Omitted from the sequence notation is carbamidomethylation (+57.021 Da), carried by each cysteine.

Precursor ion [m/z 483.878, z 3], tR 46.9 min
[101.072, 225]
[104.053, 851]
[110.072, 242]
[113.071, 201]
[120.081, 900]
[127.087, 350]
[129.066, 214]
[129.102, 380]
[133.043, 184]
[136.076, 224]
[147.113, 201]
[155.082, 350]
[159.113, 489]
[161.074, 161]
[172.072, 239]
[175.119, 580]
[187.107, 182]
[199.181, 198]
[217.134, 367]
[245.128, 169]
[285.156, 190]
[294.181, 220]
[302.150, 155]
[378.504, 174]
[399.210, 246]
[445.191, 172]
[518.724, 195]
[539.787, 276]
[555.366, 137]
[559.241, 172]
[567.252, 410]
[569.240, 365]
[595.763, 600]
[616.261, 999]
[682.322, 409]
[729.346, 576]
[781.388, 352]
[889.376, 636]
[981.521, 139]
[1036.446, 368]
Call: AGMGPFCLGCSHR (secure)
Modified residues: only the fixed ones; Monoisotopic mass: 1448.6111 Da; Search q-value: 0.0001; Protein: DNA dC->dU-editing enzyme APOBEC-3 (Apobec3, Q99J72); Taxon: Mus musculus; Order not shown by the fragments: A1-G2, S11-H12
Annotated peaks: y5 = 616.261 | immonium F = 120.081 | immonium M = 104.053 | y7 = 889.376 | y10^2 = 595.763 | y1 = 175.119 | y6 = 729.346 | y9^2 = 567.252 | y8 = 1036.446 | internal PF-CO = 217.134 | internal GP-CO = 127.087 | internal GP = 155.082 | y3 = 399.210 | immonium H = 110.072 | a2 = 101.072 | b2 = 129.066 | y8^2 = 518.724 | immonium C(cam) = 133.043 | y4 = 559.241 | y7^2 = 445.191 | internal PF = 245.128 | internal GPF = 302.150

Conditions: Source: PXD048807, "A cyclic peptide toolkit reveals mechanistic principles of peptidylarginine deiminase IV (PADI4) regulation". The sample was prepared from Mus musculus. Enzyme: trypsin. MS instrument: Q Exactive | fragmentation: HCD.